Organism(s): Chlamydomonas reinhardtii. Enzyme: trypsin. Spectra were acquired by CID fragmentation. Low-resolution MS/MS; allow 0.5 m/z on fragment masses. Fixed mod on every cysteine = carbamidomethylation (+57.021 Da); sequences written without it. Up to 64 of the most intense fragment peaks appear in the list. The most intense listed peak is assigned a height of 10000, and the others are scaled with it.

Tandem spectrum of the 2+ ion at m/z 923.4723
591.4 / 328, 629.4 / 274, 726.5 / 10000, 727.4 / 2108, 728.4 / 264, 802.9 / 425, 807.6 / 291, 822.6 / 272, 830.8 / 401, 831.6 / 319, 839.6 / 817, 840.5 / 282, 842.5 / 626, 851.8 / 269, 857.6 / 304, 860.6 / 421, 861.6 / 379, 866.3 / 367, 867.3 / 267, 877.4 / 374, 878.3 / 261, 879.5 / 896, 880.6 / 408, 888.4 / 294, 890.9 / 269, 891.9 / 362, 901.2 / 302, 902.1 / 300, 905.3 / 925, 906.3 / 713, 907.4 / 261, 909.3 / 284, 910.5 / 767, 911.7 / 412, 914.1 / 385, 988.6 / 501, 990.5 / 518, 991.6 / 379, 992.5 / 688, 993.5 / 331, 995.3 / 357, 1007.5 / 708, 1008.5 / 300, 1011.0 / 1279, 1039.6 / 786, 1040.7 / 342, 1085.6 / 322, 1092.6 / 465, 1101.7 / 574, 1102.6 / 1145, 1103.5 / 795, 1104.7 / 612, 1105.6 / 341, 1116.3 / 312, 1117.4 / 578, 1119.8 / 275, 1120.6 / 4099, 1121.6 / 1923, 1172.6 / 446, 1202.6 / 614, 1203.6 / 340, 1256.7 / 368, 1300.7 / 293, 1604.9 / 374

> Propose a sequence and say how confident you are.
IQGPFTYEALPPEDIR
Probability correct: 99%

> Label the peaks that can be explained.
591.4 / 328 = none, 629.4 / 274 = y5, 726.5 / 10000 = y6, 727.4 / 2108 = y6 isotope, 728.4 / 264 = none, 802.9 / 425 = y14²⁺, 807.6 / 291 = b7, 822.6 / 272 = none, 830.8 / 401 = none, 831.6 / 319 = none, 839.6 / 817 = y7, 840.5 / 282 = y7 isotope, 842.5 / 626 = none, 851.8 / 269 = none, 857.6 / 304 = none, 860.6 / 421 = none, 861.6 / 379 = none, 866.3 / 367 = none, 867.3 / 267 = none, 877.4 / 374 = none, 878.3 / 261 = none, 879.5 / 896 = none, 880.6 / 408 = none, 888.4 / 294 = none, 890.9 / 269 = none, 891.9 / 362 = none, 901.2 / 302 = none, 902.1 / 300 = none, 905.3 / 925 = none, 906.3 / 713 = none, 907.4 / 261 = none, 909.3 / 284 = none, 910.5 / 767 = y8, 911.7 / 412 = y8 isotope, 914.1 / 385 = none, 988.6 / 501 = none, 990.5 / 518 = b9-NH3, 991.6 / 379 = b9-NH3 isotope, 992.5 / 688 = none, 993.5 / 331 = none, 995.3 / 357 = none, 1007.5 / 708 = b9, 1008.5 / 300 = b9 isotope, 1011.0 / 1279 = none, 1039.6 / 786 = y9, 1040.7 / 342 = y9 isotope, 1085.6 / 322 = none, 1092.6 / 465 = a10, 1101.7 / 574 = none, 1102.6 / 1145 = b10-H2O, 1103.5 / 795 = none, 1104.7 / 612 = none, 1105.6 / 341 = none, 1116.3 / 312 = none, 1117.4 / 578 = none, 1119.8 / 275 = none, 1120.6 / 4099 = b10, 1121.6 / 1923 = b10 isotope, 1172.6 / 446 = none, 1202.6 / 614 = y10, 1203.6 / 340 = y10 isotope, 1256.7 / 368 = none, 1300.7 / 293 = none, 1604.9 / 374 = y14

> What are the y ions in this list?
y5, y6, y7, y8, y9, y10 and y14.

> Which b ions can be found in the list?
b7, b9 and b10.

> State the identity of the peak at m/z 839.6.
The ion y7 accounts for m/z 839.6: the last 7 residues (LPPEDIR), charge 1+.